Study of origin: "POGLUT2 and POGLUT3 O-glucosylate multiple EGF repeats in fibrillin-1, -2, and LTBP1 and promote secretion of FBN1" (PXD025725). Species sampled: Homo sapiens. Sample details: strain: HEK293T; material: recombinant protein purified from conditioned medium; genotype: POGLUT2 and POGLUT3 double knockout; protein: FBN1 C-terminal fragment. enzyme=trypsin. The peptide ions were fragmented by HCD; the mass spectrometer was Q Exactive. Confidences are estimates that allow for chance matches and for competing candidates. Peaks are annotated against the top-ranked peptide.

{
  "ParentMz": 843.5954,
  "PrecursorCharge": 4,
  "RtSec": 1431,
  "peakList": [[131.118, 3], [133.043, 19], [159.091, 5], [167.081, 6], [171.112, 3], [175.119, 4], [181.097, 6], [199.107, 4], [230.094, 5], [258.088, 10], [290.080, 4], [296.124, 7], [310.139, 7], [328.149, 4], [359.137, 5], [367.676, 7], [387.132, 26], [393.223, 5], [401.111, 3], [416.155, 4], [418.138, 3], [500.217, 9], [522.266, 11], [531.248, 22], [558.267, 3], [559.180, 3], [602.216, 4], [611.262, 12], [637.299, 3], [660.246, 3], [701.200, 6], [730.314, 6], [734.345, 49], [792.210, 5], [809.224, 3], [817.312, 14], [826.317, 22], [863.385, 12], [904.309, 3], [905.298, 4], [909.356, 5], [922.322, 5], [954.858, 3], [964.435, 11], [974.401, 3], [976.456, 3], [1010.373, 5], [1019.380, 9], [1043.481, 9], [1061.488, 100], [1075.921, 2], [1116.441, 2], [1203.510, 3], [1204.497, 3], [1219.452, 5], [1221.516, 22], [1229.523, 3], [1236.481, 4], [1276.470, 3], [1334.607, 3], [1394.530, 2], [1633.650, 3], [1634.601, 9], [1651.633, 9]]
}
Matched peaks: 133.043 (C(cam) immonium) | 159.091 (W immonium) | 171.112 (PT-CO internal) | 175.119 (y1) | 181.097 (PT-H2O internal) | 199.107 (PT internal) | 230.094 (PC[+57.0215]-CO internal) | 258.088 (PC[+57.0215] internal) | 290.080 (EC[+57.0215] internal) | 310.139 (PTE-H2O internal) | 328.149 (PTE internal) | 359.137 (WGD internal) | 367.676 (y6++) | 387.132 (PC[+57.0215]E internal) | 393.223 (y3) | 401.111 (b3-NH3) | 416.155 (GWGD internal) | 418.138 (b3) | 500.217 (PC[+57.0215]EL internal) | 522.266 (y4) | 531.248 (y9++) | 611.262 (y10++) | 637.299 (y5) | 660.246 (PC[+57.0215]ELC[+57.0215] internal) | 734.345 (y6) | 792.210 (b6-NH3) | 817.312 (b14-H2O++) | 826.317 (b14++) | 863.385 (y7) | 904.309 (b7-H2O) | 905.298 (b7-NH3) | 922.322 (b7) | 954.858 (b16++) | 964.435 (y8) | 1010.373 (b17-H2O++) | 1019.380 (b17++) | 1043.481 (y9-H2O) | 1061.488 (y9) | 1075.921 (b18++) | 1203.510 (y10-H2O) | 1204.497 (y10-NH3) | 1219.452 (b10-NH3) | 1221.516 (y10) | 1236.481 (b10) | 1276.470 (b11-NH3) | 1334.607 (y11) | 1634.601 (b14-NH3) | 1651.633 (b14)
Likeliest peptide: QEC[+57.0215]C[+57.0215]C[+57.0215]ALKGEGWGDPC[+57.0215]ELC[+57.0215]PTEPDEAFR
Confidence: firm
Modified residues: carbamidomethylation on C3, carbamidomethylation on C4, carbamidomethylation on C5, carbamidomethylation on C16 and carbamidomethylation on C19; Calculated monoisotopic mass: 3370.3458 Da; Matched intensity: 89%; Bonds covered: 15 of 27; Precursor neutral mass: 3370.352 Da; Stretches of unproven order: Q1-C3, C4-L7, K8-E10, G11-D14, P15-C16, A26-F27